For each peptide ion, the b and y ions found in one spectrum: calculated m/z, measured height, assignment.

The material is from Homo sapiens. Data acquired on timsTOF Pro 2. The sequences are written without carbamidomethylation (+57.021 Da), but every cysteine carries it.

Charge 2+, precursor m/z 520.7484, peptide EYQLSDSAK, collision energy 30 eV
218.150 93 y2
293.113 169 b2
305.182 221 y3
420.209 280 y4
421.172 97 b3
507.241 456 y5
534.256 117 b4
620.325 999 y6
748.384 368 y7
911.447 126 y8

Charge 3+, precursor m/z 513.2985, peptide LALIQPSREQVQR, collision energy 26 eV
298.213 30 b3
411.297 170 b4
500.270 304 y8 2+
504.795 125 b9 2+
530.305 73 y4
539.355 97 b5
564.299 273 y9 2+
620.841 210 y10 2+
659.347 36 y5
677.383 999 y11 2+
712.902 422 y12 2+

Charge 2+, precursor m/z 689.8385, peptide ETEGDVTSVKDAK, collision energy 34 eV
218.150 220 y2
231.098 521 b2
333.177 320 y3
360.140 314 b3
417.162 276 b4
461.272 597 y4
532.189 591 b5
560.340 201 y5
631.257 270 b6
647.372 559 y6
732.305 364 b7
748.420 999 y7
819.337 264 b8
847.488 722 y8
918.405 232 b9
962.515 333 y9
1019.537 402 y10
1046.500 339 b10
1148.579 126 y11
1161.527 540 b11
1232.564 302 b12

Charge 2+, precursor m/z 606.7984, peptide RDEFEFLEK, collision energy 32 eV
272.135 489 b2
276.155 428 y2
401.178 510 b3
536.308 530 y4
665.350 408 y5
677.289 999 b5
812.419 530 y6
824.357 918 b6
937.441 816 b7
941.461 398 y7
1066.484 398 b8

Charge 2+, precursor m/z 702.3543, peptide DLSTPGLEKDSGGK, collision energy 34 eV
316.150 458 b3
417.198 422 b4
463.215 550 y5
591.310 422 y6
684.356 999 b7
720.352 733 y7
890.458 339 y9
987.511 935 y10
1088.558 266 y11
1143.553 202 b11
1175.590 257 y12

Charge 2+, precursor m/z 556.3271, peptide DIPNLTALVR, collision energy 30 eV
274.187 452 y2
440.214 468 b4
458.309 365 y4
559.356 428 y5
672.440 706 y6
786.483 896 y7
883.536 999 y8

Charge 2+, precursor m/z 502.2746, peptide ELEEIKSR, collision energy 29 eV
243.134 355 b2
262.151 401 y2
372.177 294 b3
390.246 224 y3
501.219 313 b4
503.330 341 y4
632.373 322 y5
742.398 224 b6
761.415 999 y6
874.499 341 y7

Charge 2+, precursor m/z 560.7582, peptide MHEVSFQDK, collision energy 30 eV
269.107 204 b2
398.149 449 b3
497.218 360 b4
537.267 517 y4
584.250 476 b5
624.299 476 y5
723.367 829 y6
731.318 88 b6
852.410 999 y7
859.377 163 b7
974.404 387 b8
989.469 408 y8

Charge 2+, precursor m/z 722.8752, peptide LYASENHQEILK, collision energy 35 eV
277.155 929 b2
348.192 338 b3
373.281 450 y3
435.224 619 b4
502.324 676 y4
630.382 661 y5
767.441 535 y6
815.368 999 b7
1010.527 957 y8
1097.559 155 y9
1168.596 703 y10
1185.553 281 b10

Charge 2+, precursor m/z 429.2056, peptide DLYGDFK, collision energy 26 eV
229.118 112 b2
294.181 325 y2
392.182 46 b3
409.208 118 y3
466.230 122 y4
629.293 999 y5
742.377 72 y6